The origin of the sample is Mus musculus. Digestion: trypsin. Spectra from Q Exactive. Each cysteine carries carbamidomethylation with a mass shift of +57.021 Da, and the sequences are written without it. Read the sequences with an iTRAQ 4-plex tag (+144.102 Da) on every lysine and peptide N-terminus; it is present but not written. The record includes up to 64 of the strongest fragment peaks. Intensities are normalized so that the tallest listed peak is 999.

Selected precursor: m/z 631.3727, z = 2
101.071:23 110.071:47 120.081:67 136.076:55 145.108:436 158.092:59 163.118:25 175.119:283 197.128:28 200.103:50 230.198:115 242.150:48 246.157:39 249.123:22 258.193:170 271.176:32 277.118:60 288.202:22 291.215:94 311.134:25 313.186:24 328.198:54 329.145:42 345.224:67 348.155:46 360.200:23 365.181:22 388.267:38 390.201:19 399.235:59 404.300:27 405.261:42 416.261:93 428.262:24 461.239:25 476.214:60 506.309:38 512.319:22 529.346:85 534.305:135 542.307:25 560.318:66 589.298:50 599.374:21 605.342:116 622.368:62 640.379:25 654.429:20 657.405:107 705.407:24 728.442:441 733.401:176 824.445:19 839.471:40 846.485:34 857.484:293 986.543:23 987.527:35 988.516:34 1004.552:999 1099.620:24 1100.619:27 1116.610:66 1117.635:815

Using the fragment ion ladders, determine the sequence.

Neutral precursor mass: 1260.731 Da, from m/z 631.3727 at charge 2+.

In the y series, reading runs from the C-terminus and begins at water plus a proton (19.018):
y1 175.119: +156.101 = R
y2 288.202: +113.083 = L/I
y3 345.224: +57.022 = G
y4 416.261: +71.037 = A
y5 529.346: +113.085 = L/I
y6 657.405: +128.059 = Q
y7 728.442: +71.037 = A
y8 857.484: +129.042 = E
y9 1004.552: +147.068 = F
MH+ minus the last y ion: 257.19 = L/I with the terminal +144.10

The b ladder begins at 1.007 (a proton) and is read from the N-terminus:
b1 258.193: +257.186 = L/I with the terminal +144.10
b2 405.261: +147.068 = F
b3 534.305: +129.044 = E
b4 605.342: +71.037 = A
b5 733.401: +128.059 = Q
b6 846.485: +113.084 = L/I

Sequence matched: IFEAQIAGLR (theoretical mass 1260.731 Da). The mass differences alone cannot distinguish L from I.

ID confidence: 99%
Annotated peaks: 1004.552 -> y9, 728.442 -> y7, 145.108 -> intact tag, 857.484 -> y8, 175.119 -> y1, 733.401 -> b5, 258.193 -> b1, 534.305 -> b3, 605.342 -> b4, 230.198 -> a1, 657.405 -> y6, 416.261 -> y4, 529.346 -> y5, 345.224 -> y3, 120.081 -> Imm-F, 622.368 -> precursor-H2O++, 476.214 -> int FEAQ, 277.118 -> int FE, 158.092 -> y1-NH3, 399.235 -> y4-NH3, 328.198 -> y3-NH3, 200.103 -> int AQ, 242.150 -> int QI, 348.155 -> int FEA, 405.261 -> b2, 329.145 -> int EAQ, 839.471 -> y8-H2O, 506.309 -> a3, 987.527 -> y9-NH3, 846.485 -> b6, 271.176 -> y2-NH3, 311.134 -> int EAQ-H2O, 640.379 -> y6-NH3, 313.186 -> int AQI, 705.407 -> a5, 101.071 -> Imm-Q, 986.543 -> y9-H2O, 512.319 -> y5-NH3, 249.123 -> int FE-CO, 288.202 -> y2